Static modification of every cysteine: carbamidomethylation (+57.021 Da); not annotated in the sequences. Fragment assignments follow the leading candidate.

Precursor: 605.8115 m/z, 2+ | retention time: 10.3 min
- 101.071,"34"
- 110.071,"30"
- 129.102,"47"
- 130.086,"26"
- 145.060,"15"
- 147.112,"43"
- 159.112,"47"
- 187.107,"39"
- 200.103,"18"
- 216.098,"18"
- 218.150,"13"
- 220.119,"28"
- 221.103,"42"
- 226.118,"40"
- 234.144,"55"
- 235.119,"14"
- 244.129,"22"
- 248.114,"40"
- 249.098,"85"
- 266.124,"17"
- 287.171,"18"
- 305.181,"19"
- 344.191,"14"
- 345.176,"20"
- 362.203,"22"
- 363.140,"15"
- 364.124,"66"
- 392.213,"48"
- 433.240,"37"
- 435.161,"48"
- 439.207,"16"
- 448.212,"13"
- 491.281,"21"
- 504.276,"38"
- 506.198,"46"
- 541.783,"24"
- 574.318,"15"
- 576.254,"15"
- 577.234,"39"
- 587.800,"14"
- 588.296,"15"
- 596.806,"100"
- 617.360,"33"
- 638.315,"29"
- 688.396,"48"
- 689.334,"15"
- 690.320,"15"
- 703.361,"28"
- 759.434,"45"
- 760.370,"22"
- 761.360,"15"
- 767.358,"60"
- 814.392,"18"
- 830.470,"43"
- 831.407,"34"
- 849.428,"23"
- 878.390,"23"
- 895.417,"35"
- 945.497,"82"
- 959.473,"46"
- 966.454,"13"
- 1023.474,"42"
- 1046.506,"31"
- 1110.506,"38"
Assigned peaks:
147.112  y1 +K
234.144  y2 +S
362.203  y3 +Q
433.240  y4 +A
504.276  y5 +A
617.360  y6 +L
688.396  y7 +A
759.434  y8 +A
830.470  y9 +A
945.497  y10 +D
541.783  y11++ +H
266.124  b2 +QH
129.102  y1-H2O
130.086  y1-NH3
344.191  y3-H2O
345.176  y3-NH3
248.114  b2-H2O
249.098  b2-NH3
363.140  b3-H2O
364.124  b3-NH3
435.161  b4-NH3
506.198  b5-NH3
576.254  b6-H2O
577.234  b6-NH3
689.334  b7-H2O
690.320  b7-NH3
760.370  b8-H2O
761.360  b8-NH3
831.407  b9-H2O
959.473  b10-H2O
1046.506  b11-H2O
101.071  a1
596.806  precursor-H2O++
200.103  int. AQ
216.098  int. QS
110.071  imm H
Match: QHDAAALAAQSK (almost certain)
PTMs: none | Precursor error: -1.4 ppm | Explained intensity: 64% | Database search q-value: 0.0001 | Protein: Isoform 6 of Actin-binding LIM protein 1 (ABLIM1, O14639-6) | Species: Homo sapiens | Precursor neutral mass: 1209.608 Da | Order taken from the database: none

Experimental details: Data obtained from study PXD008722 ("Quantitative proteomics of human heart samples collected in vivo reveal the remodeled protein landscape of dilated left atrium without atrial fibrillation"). The material is from Homo sapiens. Deep label-free proteomics of cardiac biopsies taken during mitral valve surgery from patients with mitral valve regurgitation and dilated left atrium but no atrial fibrillation, comparing right atrium, left atrium and left ventricle. These runs cover only right atrial biopsies from three individuals, each pre-fractionated into 12 high-pH fractions. Recorded for this sample: material: right atrium biopsy; clinical group: mitral valve regurgitation; fraction: 3. The enzyme used for digestion was trypsin. Data were collected with HCD fragmentation on Q Exactive.